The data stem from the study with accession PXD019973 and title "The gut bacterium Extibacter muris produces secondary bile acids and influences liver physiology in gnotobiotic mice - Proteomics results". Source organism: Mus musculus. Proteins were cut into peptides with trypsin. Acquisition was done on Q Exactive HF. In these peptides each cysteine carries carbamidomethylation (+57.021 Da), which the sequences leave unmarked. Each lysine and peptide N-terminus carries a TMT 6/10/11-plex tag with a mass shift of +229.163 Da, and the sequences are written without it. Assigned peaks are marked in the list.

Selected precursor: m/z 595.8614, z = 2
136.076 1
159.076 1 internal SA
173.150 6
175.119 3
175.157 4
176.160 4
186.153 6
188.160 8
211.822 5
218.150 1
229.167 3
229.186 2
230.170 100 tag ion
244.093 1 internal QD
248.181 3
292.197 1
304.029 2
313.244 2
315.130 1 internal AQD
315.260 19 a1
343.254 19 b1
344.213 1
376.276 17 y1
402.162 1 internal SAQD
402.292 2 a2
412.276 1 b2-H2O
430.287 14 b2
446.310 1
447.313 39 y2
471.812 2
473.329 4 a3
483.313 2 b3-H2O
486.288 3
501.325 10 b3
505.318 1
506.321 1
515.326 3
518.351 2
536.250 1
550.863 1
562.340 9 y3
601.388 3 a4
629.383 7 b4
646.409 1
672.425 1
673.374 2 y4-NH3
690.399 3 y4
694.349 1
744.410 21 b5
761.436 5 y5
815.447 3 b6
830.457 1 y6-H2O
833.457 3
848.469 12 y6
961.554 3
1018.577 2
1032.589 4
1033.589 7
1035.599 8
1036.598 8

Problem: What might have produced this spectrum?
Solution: ISAQDAK [99%]

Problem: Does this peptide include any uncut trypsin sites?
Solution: Zero.